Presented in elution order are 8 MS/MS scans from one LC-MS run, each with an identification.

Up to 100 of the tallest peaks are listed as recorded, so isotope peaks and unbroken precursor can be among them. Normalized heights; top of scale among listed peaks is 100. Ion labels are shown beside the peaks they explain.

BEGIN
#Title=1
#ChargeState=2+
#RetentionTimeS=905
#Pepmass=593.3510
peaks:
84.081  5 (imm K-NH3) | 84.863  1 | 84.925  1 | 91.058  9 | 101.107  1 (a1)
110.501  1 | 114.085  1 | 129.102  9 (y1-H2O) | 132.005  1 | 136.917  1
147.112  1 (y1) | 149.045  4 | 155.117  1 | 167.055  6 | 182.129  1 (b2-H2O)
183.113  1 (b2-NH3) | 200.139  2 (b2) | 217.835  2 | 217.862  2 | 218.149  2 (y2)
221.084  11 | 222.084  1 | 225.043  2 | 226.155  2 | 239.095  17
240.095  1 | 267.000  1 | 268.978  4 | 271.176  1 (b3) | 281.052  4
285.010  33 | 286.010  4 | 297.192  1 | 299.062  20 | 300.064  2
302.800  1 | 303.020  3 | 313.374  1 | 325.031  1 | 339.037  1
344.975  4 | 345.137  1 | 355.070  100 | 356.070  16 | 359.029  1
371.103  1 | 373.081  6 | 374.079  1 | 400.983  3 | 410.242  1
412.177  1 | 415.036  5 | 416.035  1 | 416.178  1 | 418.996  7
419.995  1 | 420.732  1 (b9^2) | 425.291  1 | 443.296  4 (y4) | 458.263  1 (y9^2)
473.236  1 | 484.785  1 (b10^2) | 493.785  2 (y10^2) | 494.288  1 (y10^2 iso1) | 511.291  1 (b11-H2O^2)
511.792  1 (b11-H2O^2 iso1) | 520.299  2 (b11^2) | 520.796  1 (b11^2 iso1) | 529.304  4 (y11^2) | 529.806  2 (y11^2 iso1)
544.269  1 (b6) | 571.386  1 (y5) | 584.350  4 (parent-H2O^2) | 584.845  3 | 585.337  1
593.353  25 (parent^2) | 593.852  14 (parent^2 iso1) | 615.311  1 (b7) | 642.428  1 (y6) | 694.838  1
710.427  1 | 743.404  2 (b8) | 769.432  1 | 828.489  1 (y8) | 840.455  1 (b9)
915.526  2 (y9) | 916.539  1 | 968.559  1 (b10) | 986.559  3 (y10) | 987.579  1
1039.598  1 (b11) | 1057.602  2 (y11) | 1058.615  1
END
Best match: KAASGEAKPKAK [90%]
Theoretical neutral mass: 1184.6877 Da | Precursor mass error: -0.2 ppm | Share of listed intensity explained: 26%

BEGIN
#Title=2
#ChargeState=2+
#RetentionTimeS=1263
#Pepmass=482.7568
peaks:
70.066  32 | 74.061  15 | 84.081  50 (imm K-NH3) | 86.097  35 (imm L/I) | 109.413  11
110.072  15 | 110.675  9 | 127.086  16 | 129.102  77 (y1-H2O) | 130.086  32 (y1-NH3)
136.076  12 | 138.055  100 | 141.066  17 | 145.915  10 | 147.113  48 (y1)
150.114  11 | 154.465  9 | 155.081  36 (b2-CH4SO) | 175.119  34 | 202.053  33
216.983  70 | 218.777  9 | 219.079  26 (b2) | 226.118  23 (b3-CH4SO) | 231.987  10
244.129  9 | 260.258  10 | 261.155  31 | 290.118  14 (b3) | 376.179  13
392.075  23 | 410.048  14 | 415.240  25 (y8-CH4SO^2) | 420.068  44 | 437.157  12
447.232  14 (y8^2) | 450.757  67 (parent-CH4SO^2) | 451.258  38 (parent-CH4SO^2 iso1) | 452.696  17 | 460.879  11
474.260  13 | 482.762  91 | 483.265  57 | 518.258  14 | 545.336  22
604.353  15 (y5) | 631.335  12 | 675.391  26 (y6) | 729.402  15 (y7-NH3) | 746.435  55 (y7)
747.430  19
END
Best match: AM[Oxidation]AALRGMK [99%]
Theoretical neutral mass: 963.4994 Da | Precursor mass error: -0.4 ppm | Share of listed intensity explained: 42%

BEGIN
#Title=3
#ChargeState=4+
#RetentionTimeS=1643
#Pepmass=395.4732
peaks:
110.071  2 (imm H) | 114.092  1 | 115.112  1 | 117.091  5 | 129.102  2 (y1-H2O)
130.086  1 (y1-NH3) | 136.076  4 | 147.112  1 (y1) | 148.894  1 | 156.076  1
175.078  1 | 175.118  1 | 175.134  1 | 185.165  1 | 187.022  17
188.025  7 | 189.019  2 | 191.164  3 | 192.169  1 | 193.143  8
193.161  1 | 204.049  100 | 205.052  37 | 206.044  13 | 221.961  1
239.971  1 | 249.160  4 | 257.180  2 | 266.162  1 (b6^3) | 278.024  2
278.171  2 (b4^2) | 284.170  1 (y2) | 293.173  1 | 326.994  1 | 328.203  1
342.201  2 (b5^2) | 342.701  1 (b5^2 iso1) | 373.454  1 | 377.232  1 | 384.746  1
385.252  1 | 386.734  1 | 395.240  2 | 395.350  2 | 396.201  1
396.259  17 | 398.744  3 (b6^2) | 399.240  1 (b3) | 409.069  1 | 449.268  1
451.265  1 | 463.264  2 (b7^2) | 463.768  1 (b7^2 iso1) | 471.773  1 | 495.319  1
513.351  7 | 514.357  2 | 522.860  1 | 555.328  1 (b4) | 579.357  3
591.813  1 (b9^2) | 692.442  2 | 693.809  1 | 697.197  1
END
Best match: REIRQLEQELHK [90%]
Theoretical neutral mass: 1577.8638 Da | Precursor mass error: -0.1 ppm | Share of listed intensity explained: 8%

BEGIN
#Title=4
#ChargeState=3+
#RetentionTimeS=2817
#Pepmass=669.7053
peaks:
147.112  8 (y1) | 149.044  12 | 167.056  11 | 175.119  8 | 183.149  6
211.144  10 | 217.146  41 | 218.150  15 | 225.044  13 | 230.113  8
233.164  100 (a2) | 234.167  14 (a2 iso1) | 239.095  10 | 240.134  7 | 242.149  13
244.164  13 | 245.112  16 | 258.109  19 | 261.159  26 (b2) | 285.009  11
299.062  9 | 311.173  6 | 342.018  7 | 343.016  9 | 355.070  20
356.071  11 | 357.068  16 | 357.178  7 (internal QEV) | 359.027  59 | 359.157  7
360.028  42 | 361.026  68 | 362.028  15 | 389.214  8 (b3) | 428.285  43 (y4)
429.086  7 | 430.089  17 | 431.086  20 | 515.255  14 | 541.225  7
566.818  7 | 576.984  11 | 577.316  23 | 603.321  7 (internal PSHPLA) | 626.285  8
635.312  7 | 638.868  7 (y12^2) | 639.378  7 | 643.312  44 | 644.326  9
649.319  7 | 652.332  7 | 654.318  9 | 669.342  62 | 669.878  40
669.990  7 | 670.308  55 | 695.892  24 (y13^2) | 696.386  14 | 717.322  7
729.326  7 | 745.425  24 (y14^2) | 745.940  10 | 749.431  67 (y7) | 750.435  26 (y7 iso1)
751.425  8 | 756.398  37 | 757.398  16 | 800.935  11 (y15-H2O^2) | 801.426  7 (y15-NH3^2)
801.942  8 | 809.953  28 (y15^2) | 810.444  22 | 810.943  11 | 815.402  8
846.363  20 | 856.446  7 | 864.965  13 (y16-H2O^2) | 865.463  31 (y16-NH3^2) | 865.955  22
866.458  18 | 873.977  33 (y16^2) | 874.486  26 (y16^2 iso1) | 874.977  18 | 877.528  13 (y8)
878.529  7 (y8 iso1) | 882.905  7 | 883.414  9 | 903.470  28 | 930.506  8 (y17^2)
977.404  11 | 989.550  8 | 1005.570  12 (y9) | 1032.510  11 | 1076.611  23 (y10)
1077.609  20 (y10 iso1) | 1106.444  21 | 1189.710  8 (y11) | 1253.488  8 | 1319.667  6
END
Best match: FLQEVNSLAQKPSHPLAK [99%]
Theoretical neutral mass: 2006.0949 Da | Precursor mass error: -0.4 ppm | Share of listed intensity explained: 34%
Another precursor seems to contribute: KPM[Oxidation]SQEEMEFIQRGGPE, 3+, precursor 670.31. Ions: 245.11 is y2 | 359.16 is y4 | 515.26 is y5 | 643.31 is y6 | 717.32 is b6 | 756.40 is y7 | 846.36 is b7 | 903.47 is y8 | 977.40 is b8 | 1032.51 is y9 | 1106.44 is b9

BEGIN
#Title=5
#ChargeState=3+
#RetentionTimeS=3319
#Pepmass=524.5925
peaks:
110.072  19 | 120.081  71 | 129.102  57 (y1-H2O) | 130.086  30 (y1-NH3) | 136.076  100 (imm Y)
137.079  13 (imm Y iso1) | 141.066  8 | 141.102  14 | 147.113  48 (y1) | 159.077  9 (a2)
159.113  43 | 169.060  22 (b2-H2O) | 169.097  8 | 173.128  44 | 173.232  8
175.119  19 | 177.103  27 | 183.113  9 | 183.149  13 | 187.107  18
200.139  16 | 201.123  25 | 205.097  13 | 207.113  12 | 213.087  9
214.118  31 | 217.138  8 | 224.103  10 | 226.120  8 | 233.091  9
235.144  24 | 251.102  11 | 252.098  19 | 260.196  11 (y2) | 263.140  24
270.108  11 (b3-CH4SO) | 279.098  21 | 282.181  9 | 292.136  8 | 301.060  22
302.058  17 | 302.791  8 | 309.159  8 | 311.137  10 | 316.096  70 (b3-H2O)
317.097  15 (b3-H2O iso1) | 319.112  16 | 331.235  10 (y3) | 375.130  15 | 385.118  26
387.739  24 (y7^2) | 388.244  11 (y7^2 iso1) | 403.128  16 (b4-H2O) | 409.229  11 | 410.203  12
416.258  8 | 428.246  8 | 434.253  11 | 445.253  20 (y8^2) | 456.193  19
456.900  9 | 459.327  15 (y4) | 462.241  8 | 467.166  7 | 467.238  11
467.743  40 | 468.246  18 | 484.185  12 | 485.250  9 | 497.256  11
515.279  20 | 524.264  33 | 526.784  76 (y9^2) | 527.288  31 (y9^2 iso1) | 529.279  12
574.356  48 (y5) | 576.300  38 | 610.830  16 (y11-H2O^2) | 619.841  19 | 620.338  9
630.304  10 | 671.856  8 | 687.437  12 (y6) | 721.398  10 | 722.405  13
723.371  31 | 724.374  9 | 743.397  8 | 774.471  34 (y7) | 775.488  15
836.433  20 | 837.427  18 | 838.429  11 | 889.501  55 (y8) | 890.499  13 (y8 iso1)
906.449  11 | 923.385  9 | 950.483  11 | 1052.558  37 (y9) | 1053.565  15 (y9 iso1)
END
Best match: EGM[Oxidation]SVYDSLDKALK [99%]
Theoretical neutral mass: 1570.7549 Da | Precursor mass error: +0.5 ppm | Share of listed intensity explained: 41%

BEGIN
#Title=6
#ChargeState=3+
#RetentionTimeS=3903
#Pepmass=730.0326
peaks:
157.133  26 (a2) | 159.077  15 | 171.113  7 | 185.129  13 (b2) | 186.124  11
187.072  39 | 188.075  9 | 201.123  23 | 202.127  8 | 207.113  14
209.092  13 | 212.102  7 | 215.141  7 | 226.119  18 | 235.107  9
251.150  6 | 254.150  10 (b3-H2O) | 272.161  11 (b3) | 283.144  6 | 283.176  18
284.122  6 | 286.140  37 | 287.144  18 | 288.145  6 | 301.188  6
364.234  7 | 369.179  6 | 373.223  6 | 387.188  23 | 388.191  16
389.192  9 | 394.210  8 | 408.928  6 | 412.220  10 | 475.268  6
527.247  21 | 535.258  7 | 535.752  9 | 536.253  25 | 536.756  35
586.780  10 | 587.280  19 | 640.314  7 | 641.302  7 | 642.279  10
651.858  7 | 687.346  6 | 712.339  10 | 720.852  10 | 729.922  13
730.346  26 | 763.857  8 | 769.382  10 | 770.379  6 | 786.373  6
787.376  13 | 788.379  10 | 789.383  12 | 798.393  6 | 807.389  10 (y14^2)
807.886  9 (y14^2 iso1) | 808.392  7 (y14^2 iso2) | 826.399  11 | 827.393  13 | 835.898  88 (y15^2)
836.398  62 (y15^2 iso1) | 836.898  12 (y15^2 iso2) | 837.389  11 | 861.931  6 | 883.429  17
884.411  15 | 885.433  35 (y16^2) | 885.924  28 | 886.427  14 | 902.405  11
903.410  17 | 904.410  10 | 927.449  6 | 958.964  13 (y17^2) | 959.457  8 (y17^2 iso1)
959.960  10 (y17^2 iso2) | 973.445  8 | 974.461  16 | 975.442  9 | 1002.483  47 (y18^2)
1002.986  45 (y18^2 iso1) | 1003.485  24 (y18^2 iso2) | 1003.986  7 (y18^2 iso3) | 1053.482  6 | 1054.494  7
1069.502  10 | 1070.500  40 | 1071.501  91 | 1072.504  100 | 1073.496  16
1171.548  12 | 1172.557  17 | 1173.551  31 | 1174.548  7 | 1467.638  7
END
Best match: AISFVGSNQAGEYIFERGSR [90%]
Theoretical neutral mass: 2187.0709 Da | Precursor mass error: +2.3 ppm | Share of listed intensity explained: 27%

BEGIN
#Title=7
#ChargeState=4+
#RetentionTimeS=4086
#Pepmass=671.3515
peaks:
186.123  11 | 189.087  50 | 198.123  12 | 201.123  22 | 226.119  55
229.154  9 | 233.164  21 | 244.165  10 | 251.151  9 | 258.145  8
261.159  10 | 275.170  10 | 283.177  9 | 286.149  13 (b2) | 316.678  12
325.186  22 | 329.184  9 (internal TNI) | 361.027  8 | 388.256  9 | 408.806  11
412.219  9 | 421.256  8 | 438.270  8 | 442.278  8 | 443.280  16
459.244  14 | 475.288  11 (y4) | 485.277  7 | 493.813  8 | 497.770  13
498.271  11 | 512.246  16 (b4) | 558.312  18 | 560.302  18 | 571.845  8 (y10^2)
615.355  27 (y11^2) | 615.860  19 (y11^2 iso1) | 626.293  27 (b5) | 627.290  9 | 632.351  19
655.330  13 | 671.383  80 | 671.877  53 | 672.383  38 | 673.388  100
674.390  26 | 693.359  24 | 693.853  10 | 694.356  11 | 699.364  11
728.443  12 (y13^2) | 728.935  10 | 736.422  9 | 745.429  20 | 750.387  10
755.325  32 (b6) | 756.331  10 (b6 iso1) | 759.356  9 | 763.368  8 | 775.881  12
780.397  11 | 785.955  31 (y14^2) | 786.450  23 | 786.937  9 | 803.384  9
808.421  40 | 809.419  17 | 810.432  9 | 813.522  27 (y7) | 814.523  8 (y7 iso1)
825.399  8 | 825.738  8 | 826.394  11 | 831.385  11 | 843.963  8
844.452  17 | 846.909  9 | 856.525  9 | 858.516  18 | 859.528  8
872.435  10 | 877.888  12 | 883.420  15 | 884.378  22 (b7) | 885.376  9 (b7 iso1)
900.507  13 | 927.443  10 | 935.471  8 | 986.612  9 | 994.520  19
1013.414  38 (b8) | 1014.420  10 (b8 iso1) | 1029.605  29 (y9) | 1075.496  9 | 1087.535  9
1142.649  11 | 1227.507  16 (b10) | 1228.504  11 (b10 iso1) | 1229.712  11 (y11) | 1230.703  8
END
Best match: REPENEEEVDILSLSEPLKTNIK [99%]
Theoretical neutral mass: 2681.3760 Da | Precursor mass error: +0.3 ppm | Share of listed intensity explained: 24%

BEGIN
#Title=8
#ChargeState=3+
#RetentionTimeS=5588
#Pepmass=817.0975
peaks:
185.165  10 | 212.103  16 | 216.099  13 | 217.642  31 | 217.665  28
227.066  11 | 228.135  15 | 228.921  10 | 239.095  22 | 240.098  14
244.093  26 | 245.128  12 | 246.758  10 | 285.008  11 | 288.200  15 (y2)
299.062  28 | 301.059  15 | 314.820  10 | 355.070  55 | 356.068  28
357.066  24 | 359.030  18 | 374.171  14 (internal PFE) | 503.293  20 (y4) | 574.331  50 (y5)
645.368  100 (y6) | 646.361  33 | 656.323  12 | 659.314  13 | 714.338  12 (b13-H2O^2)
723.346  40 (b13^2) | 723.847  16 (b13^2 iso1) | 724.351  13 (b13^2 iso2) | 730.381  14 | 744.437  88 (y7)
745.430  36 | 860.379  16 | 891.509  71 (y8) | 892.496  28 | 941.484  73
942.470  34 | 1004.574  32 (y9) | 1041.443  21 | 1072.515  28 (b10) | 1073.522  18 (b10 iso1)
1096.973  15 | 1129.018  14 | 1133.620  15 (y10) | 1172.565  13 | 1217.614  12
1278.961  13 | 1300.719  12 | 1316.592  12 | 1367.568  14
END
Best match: SGTLNLKQDDPFELFVAATNIR [90%]
Theoretical neutral mass: 2448.2649 Da | Precursor mass error: +2.4 ppm | Share of listed intensity explained: 40%

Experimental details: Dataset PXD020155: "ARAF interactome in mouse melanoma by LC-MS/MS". Sample source (organism): Mus musculus. Experimental condition: strain: NRAS-mutated mouse melanoma cells; material: cultured melanoma cells; medium: HAM F-12 with 10% fetal bovine serum; extract: anti-ARAF immunoprecipitation, on-bead tryptic digest. enzyme=trypsin. Instrument: Q Exactive HF-X; fragmentation: HCD.